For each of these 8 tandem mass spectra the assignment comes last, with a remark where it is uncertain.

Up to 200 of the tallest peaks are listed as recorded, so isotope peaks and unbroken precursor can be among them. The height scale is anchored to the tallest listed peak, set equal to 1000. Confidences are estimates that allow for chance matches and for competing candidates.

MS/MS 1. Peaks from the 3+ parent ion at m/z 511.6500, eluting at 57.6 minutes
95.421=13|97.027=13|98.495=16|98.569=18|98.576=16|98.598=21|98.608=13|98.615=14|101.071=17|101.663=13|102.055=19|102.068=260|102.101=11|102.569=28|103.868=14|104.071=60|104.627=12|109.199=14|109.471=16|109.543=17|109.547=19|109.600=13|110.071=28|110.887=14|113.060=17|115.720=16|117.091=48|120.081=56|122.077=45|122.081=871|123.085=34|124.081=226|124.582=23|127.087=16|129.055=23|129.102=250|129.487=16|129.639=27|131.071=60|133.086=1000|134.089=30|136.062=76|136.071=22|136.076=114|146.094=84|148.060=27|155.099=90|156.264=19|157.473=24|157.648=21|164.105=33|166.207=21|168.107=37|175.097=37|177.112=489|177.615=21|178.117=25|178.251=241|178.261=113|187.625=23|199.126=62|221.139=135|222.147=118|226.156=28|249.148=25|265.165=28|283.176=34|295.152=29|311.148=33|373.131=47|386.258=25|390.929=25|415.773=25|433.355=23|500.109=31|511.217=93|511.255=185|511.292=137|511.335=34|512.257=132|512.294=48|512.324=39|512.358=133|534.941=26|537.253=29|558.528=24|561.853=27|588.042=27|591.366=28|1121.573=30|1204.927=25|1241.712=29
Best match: not identified
Observed mass: 1531.928 Da

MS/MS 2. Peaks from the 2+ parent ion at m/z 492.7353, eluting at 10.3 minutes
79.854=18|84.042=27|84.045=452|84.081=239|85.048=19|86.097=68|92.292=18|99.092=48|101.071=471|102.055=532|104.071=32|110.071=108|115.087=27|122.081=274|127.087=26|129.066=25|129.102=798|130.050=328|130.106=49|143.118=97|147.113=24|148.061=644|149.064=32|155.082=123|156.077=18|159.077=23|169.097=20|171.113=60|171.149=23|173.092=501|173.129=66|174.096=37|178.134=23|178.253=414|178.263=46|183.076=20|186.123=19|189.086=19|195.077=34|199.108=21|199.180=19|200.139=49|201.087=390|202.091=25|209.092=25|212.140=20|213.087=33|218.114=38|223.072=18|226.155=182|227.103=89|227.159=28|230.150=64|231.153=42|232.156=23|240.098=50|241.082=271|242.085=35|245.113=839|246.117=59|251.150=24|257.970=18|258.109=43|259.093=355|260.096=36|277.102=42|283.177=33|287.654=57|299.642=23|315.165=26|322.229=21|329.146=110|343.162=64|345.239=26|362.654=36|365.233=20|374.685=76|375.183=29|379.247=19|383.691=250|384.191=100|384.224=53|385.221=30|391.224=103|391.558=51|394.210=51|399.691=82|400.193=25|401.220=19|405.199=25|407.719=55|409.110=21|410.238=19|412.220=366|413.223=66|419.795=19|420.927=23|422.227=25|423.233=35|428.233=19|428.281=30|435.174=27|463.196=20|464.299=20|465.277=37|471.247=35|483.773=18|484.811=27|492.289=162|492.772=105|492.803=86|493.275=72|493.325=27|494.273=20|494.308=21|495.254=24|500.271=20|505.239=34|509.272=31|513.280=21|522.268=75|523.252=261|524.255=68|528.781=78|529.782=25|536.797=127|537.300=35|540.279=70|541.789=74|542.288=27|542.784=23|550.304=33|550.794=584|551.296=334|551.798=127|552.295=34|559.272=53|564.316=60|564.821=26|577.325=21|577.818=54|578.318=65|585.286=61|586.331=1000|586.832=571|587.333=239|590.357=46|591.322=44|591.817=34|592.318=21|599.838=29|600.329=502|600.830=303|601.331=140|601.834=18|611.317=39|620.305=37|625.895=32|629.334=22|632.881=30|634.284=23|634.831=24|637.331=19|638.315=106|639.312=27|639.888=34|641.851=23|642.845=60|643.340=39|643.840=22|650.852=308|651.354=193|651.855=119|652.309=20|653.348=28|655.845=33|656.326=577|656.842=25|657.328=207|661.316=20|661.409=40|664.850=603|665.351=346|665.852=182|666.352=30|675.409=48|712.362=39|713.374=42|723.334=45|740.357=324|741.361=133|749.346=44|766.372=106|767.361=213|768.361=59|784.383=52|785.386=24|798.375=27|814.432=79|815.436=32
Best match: AEQPKGEPE
Confidence: 95%
Chemical formula: C41H65N11O17
Theoretical neutral mass: 983.4560 Da
Bond coverage: 6 of 8
Taxon: Homo sapiens
Observed mass: 983.456 Da
Interpreted peaks:
imm E-H2O: 84.05
imm K-NH3: 84.08
imm E-H2O isotope: 85.05
imm Q: 101.07
imm E: 102.06
y1-H2O: 130.05
y1: 148.06
y1 isotope: 149.06
a2: 173.09
a2 isotope: 174.10
b2-H2O: 183.08
b2: 201.09
b2 isotope: 202.09
y2-H2O: 227.10
y2: 245.11
y2 isotope: 246.12
int. PKG: 283.18
int. KGE: 315.17
b3: 329.15
y7-H2O++: 383.69
y7-H2O++ isotope: 384.19
int. PKGE: 412.22
int. PKGE isotope: 413.22
int. PKGEP: 509.27
y5: 559.27
b6: 611.32
y6-H2O: 638.32
y6: 656.33
y6 isotope: 657.33
a7: 712.36
b7-NH3: 723.33
b7: 740.36
b7 isotope: 741.36
y7-H2O: 766.37
y7-NH3: 767.36
y7-NH3 isotope: 768.36
y7: 784.38
y7 isotope: 785.39

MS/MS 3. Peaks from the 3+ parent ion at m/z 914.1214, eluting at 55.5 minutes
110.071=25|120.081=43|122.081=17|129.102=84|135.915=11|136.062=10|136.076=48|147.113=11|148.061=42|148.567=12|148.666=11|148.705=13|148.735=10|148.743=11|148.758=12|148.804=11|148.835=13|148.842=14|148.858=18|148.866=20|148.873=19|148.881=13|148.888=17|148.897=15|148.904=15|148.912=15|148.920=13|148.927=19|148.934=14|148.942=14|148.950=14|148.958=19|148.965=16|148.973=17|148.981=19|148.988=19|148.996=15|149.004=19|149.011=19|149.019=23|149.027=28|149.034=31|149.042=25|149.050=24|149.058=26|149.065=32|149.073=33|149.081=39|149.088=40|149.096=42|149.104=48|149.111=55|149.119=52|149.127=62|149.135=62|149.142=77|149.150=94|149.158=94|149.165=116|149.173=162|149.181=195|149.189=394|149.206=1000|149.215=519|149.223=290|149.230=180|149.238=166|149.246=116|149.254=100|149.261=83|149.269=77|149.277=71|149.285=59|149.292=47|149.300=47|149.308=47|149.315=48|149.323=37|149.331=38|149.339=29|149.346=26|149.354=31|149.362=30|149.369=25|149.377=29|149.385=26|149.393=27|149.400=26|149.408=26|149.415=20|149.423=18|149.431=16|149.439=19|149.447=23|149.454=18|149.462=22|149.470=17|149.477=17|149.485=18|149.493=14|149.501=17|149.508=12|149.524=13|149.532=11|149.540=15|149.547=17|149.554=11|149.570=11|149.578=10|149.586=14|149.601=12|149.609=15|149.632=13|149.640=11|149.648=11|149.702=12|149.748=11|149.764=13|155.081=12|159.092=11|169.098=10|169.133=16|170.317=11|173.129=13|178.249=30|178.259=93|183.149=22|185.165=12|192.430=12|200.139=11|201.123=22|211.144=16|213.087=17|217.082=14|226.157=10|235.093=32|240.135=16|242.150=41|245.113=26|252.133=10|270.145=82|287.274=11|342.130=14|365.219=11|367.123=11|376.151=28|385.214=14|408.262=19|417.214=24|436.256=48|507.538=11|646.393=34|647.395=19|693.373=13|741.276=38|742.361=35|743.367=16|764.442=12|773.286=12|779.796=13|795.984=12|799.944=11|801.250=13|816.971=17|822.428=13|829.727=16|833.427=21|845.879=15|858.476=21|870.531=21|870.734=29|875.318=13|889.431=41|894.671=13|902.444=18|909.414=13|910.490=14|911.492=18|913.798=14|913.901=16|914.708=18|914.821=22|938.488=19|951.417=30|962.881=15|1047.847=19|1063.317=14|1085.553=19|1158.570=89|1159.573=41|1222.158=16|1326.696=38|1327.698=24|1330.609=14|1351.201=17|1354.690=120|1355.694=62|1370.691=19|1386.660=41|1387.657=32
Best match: (+42.01)-AGVFPYRGPGNPVPGPLAPLPDYMSE
Confidence: 90%
Chemical formula: C127H186N30O36S
Theoretical neutral mass: 2739.3367 Da
Bond coverage: 9 of 25
Taxon: Homo sapiens
Observed mass: 2739.342 Da
Interpreted peaks:
imm F: 120.08
imm Y: 136.08
y1: 148.06
y2-H2O: 217.08
y2: 235.09
a3: 242.15
b3-H2O: 252.13
b3: 270.15
b4: 417.21
y6: 741.28
b7: 833.43
y8: 951.42
b11: 1158.57
b11 isotope: 1159.57
a13: 1326.70
a13 isotope: 1327.70
b13: 1354.69
b13 isotope: 1355.69
y13: 1386.66
y13 isotope: 1387.66

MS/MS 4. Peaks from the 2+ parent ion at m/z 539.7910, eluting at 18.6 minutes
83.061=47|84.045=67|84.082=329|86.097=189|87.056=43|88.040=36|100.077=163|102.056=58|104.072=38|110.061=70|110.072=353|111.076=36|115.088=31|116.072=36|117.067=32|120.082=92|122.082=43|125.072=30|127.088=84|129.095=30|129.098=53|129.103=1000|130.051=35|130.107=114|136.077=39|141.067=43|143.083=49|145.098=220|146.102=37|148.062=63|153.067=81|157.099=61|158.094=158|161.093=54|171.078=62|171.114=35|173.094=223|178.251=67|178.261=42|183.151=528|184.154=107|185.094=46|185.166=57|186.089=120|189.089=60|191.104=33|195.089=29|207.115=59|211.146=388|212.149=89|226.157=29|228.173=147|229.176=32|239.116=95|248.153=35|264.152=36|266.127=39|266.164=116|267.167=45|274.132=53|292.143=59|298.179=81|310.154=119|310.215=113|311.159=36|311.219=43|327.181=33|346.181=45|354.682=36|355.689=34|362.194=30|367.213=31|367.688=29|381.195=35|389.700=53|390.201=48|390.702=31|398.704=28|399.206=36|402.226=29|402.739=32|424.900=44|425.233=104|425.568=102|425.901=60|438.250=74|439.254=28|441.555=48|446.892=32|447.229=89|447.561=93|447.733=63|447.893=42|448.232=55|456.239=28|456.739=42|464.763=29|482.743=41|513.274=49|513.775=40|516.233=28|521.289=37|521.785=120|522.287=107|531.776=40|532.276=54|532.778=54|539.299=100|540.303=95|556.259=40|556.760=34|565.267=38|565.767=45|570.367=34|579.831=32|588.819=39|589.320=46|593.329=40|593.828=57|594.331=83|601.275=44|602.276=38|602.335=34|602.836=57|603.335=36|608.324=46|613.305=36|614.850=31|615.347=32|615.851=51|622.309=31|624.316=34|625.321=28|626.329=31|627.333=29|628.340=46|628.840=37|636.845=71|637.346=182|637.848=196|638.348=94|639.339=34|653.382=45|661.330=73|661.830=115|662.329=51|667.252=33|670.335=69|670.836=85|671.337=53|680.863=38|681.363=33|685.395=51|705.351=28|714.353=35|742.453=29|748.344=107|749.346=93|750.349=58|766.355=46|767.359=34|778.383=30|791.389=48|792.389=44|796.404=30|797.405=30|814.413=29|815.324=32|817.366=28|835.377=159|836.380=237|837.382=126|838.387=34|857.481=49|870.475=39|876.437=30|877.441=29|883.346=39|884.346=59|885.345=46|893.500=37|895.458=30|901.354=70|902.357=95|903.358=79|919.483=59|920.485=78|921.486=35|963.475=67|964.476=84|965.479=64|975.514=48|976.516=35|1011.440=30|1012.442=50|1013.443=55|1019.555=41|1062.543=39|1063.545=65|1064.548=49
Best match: unknown
Observed mass: 1077.567 Da

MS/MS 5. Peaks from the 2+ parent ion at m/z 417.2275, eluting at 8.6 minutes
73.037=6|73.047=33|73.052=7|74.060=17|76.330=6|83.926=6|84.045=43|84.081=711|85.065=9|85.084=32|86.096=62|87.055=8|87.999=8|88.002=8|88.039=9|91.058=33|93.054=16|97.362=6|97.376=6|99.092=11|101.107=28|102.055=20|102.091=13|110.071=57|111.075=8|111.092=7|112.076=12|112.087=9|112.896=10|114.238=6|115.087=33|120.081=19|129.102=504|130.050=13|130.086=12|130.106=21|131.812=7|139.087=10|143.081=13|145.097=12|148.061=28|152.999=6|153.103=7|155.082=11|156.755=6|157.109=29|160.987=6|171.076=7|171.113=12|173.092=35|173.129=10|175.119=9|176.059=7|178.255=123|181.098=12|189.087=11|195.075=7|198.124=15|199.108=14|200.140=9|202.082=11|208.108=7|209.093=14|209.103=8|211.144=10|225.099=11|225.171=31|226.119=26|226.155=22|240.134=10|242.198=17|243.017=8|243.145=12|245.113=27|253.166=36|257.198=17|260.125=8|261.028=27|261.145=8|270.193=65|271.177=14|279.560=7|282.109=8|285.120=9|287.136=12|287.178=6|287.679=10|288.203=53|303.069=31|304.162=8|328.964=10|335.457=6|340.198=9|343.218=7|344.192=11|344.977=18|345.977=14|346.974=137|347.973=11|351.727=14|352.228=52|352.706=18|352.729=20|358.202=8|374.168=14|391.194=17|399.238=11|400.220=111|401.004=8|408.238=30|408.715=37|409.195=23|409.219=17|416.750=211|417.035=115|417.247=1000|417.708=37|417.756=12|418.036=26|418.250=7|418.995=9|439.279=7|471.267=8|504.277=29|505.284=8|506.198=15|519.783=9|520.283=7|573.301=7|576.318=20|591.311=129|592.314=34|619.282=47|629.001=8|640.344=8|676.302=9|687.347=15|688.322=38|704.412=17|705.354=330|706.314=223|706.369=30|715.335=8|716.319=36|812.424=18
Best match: KNSLRSE
Confidence: 90%
Chemical formula: C33H60N12O13
Theoretical neutral mass: 832.4403 Da
Bond coverage: 5 of 6
Taxon: Homo sapiens
Observed mass: 832.440 Da
Interpreted peaks:
imm E-H2O: 84.05
imm K-NH3: 84.08
imm K-NH3 isotope: 85.08
imm L/I: 86.10
imm N: 87.06
a1: 101.11
imm E: 102.06
imm R-NH3: 112.09
y1-H2O: 130.05
y1: 148.06
b2-NH3: 226.12
b2: 243.15
y3-NH3: 374.17
y3: 391.19
parent-NH3++: 408.72
parent-NH3++ isotope: 409.22
y4: 504.28
y4 isotope: 505.28
y5-H2O: 573.30
y5: 591.31
y5 isotope: 592.31
y6-H2O: 687.35
y6-NH3: 688.32
y6: 705.35

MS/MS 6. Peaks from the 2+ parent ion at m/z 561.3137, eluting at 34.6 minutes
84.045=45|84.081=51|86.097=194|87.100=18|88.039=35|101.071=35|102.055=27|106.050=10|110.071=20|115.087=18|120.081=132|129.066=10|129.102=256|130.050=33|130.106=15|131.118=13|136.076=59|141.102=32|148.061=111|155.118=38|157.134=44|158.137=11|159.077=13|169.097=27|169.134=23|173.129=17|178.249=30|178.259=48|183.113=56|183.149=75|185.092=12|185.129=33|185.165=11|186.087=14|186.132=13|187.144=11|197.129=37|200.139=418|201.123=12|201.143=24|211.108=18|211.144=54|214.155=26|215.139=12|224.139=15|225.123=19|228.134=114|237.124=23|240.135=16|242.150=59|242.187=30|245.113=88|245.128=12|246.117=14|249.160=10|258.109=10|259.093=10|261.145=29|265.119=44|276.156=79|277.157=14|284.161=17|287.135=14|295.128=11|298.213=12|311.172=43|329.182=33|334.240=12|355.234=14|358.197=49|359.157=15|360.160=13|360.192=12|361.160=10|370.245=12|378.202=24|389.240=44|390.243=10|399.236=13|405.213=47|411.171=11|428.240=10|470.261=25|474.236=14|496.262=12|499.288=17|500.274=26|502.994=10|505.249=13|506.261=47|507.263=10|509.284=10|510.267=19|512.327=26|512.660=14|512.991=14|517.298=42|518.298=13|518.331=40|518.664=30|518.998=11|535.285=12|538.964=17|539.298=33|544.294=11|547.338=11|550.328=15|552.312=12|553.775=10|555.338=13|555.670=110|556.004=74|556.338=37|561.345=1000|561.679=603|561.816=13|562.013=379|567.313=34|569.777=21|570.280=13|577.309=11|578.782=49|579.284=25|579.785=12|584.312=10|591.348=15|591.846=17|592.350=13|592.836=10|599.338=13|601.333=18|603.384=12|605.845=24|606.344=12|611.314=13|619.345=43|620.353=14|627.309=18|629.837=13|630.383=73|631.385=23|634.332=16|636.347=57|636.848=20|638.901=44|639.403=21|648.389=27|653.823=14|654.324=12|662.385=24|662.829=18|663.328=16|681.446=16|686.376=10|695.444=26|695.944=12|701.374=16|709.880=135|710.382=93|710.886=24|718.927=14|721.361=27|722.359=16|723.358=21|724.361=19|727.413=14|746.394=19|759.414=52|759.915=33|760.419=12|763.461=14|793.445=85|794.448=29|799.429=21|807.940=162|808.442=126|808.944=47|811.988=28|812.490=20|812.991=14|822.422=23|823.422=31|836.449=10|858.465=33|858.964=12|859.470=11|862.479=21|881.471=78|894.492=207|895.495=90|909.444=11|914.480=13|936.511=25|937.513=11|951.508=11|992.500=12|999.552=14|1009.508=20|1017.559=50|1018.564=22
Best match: NLTYLQLKE
Confidence: 99%
Chemical formula: C51H84N12O16
Theoretical neutral mass: 1120.6128 Da
Bond coverage: 7 of 8
Taxon: Homo sapiens
Observed mass: 1120.613 Da
Interpreted peaks:
imm E-H2O: 84.05
imm K-NH3: 84.08
imm L/I: 86.10
imm L/I isotope: 87.10
imm Q: 101.07
imm E: 102.06
y1-H2O: 130.05
imm Y: 136.08
y1: 148.06
a2: 200.14
a2 isotope: 201.14
b2-NH3: 211.11
b2: 228.13
y2: 276.16
y2 isotope: 277.16
b3-H2O: 311.17
b3: 329.18
int. LQL: 355.23
int. LTY-H2O: 360.19
int. QLK: 370.25
int. LTY: 378.20
y3: 389.24
y3 isotope: 390.24
int. YLQ: 405.21
b4-H2O: 474.24
y4-H2O: 499.29
y4-NH3: 500.27
int. TYLQ: 506.26
int. TYLQ isotope: 507.26
y4: 517.30
int. YLQL: 518.30
parent-H2O++: 552.31
y5: 630.38
y5 isotope: 631.39
y6: 793.45
y6 isotope: 794.45
y7: 894.49
y7 isotope: 895.50

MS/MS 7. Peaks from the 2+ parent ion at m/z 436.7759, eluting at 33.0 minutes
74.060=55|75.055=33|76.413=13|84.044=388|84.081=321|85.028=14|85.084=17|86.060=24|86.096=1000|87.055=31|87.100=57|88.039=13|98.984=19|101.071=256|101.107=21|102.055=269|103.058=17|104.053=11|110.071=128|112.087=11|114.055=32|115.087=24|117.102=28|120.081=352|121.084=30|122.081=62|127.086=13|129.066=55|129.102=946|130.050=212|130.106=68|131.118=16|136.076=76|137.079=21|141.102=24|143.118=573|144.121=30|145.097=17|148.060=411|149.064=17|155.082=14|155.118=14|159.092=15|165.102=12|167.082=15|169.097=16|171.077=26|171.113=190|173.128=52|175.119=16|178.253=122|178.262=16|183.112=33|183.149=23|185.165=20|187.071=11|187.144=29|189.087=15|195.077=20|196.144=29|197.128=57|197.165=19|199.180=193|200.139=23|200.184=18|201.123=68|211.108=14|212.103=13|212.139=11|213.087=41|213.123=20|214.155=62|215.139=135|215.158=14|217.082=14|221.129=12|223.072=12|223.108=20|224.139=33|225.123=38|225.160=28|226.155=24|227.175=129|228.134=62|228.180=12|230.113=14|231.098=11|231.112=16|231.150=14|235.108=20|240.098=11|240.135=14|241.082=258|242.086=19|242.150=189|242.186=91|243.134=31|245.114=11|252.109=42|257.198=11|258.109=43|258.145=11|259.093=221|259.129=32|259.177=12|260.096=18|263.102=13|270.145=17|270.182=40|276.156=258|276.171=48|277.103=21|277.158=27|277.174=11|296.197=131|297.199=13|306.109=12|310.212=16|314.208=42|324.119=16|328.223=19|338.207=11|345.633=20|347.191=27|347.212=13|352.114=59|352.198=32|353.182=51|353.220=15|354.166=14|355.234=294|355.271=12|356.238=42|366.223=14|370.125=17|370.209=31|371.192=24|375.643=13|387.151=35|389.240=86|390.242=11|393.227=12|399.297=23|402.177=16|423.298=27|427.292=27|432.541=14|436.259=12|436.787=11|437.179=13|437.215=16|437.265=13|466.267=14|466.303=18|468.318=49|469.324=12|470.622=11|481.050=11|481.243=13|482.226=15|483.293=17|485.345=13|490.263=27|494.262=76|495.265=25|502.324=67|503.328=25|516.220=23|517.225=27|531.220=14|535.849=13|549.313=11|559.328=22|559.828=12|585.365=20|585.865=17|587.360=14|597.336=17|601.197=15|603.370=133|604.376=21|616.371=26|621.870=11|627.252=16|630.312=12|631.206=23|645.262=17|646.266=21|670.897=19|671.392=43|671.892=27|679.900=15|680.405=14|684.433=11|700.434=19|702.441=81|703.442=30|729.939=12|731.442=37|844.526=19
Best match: GIVTLIKE
Confidence: 95%
Chemical formula: C40H73N9O12
Theoretical neutral mass: 871.5379 Da
Bond coverage: 6 of 7
Taxon: Homo sapiens
Observed mass: 871.537 Da
Interpreted peaks:
imm T: 74.06
imm E-H2O: 84.04
imm K-NH3: 84.08
imm K-NH3 isotope: 85.08
imm L/I: 86.10
imm L/I isotope: 87.10
imm K: 101.11
imm E: 102.06
imm E isotope: 103.06
y1-H2O: 130.05
a2: 143.12
a2 isotope: 144.12
y1: 148.06
y1 isotope: 149.06
b2: 171.11
a3: 242.19
y2-H2O: 258.15
y2-NH3: 259.13
b3: 270.18
y2: 276.16
y2 isotope: 277.16
int. IVT-H2O: 296.20
int. IVT-H2O isotope: 297.20
int. TLI-H2O: 310.21
int. IVT: 314.21
int. TLI: 328.22
b4-H2O: 353.22
int. LIK: 355.27
y3: 389.24
y3 isotope: 390.24
int. IVTL: 427.29
b5-H2O: 466.30
y4: 502.32
y4 isotope: 503.33
y5-H2O: 585.37
y5: 603.37
y5 isotope: 604.38
y6-H2O: 684.43
y6: 702.44
y6 isotope: 703.44

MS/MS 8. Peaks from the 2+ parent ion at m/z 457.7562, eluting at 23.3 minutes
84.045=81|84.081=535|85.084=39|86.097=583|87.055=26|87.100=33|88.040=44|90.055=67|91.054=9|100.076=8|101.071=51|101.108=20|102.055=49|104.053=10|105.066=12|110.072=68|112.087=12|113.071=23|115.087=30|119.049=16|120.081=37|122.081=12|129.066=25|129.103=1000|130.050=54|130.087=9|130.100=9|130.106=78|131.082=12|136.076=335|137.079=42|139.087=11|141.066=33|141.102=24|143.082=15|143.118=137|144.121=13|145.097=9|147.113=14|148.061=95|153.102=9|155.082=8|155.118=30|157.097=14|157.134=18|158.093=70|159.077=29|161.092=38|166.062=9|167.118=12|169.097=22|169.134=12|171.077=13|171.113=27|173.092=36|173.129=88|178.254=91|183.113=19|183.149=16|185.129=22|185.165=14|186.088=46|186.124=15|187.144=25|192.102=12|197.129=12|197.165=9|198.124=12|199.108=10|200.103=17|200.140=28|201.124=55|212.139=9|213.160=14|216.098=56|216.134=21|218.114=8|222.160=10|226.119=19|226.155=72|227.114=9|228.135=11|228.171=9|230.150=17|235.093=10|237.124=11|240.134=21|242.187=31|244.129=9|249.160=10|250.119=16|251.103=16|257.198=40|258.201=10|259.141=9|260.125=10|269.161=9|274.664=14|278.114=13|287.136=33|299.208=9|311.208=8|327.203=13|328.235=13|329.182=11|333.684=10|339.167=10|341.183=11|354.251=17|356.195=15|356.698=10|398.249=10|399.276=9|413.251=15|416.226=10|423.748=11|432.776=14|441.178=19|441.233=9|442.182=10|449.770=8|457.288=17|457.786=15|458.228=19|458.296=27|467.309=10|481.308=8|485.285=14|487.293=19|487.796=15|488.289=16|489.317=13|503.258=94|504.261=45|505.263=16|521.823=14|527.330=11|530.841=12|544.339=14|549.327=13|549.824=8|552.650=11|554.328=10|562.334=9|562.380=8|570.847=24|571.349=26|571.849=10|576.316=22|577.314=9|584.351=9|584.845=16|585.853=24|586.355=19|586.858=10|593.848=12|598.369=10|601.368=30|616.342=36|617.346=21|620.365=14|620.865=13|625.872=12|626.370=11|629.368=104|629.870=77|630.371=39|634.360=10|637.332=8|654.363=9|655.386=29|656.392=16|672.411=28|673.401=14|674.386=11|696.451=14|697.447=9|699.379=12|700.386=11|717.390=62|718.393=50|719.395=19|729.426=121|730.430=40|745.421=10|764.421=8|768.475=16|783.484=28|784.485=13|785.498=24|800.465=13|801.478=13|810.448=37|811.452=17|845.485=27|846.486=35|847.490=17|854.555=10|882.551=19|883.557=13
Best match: NAGALRAIE
Confidence: 85%
Chemical formula: C38H67N13O13
Theoretical neutral mass: 913.4981 Da
Bond coverage: 6 of 8
Taxon: Homo sapiens
Observed mass: 913.498 Da
Interpreted peaks:
imm E-H2O: 84.05
imm L/I: 86.10
a1: 87.06
imm L/I isotope: 87.10
imm E: 102.06
imm R-NH3: 112.09
y1-H2O: 130.05
y1: 148.06
a2: 158.09
b2: 186.09
y4: 488.29
y5: 601.37
y6: 672.41
y7: 729.43
y7 isotope: 730.43
y8: 800.47

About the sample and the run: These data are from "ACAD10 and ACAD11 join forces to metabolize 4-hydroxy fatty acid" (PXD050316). Species of origin: Homo sapiens. Proteolytic enzyme: Glu-C. The mass spectrometer used was Orbitrap Fusion Lumos, with HCD as the fragmentation method.